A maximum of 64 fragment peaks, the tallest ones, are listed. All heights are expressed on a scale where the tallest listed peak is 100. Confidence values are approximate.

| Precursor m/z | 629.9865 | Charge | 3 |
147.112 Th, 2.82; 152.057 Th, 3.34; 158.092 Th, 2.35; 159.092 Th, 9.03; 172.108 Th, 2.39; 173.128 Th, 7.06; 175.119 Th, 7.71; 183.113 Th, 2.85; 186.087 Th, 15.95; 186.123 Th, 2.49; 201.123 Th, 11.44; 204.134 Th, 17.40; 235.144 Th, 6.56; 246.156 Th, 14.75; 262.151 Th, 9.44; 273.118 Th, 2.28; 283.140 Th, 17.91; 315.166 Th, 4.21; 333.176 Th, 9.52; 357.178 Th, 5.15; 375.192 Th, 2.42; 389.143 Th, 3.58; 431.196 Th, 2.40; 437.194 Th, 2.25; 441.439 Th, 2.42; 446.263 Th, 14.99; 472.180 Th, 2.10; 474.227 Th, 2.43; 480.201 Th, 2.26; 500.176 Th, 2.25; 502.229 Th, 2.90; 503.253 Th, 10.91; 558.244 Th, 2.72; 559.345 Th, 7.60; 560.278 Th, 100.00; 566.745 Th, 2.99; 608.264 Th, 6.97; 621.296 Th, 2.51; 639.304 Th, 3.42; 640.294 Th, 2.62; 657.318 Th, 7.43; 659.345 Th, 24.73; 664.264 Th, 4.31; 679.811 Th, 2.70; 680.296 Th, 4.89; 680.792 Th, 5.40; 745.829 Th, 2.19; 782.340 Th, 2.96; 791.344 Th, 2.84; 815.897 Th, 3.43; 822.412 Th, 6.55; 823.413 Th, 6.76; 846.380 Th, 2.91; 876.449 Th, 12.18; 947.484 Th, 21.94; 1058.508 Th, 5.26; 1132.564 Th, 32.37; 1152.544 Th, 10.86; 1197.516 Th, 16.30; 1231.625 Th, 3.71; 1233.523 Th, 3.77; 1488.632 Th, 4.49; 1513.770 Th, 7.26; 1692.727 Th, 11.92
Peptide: ISSSPGQVGQAN[Ammonia-loss]GYILEGK
Confidence: 70%
Runners-up: anything else (30%)
Observed mass: 1886.938 Da
Ion assignments: 147.11 [y1], 173.13 [a2], 183.11 [b2-H2O], 186.12 [y2-H2O], 201.12 [b2], 204.13 [y2], 283.14 [PGQ internal], 315.17 [y3-H2O], 333.18 [y3], 357.18 [b4-H2O], 375.19 [b4], 389.14 [AN[Ammonia-loss]GY internal], 446.26 [y4], 559.35 [y5], 639.30 [b7-H2O], 640.29 [b7-NH3], 657.32 [b7], 876.45 [y8], 947.48 [y9], 1058.51 [y10-NH3], 1132.56 [y11], 1231.63 [y12], 1513.77 [y15]

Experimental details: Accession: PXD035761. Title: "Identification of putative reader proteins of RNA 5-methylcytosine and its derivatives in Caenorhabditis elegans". The sample derives from Caenorhabditis elegans. Conditions of this sample: material: whole worm lysate, RNA bait pulldown; time: gravid adult; medium: NGM plates with E. coli HB101. Enzymatic digestion was performed using trypsin. Instrument = Q Exactive. Multiply charged fragments may be listed at their singly charged m/z, since the data were charge-deconvoluted.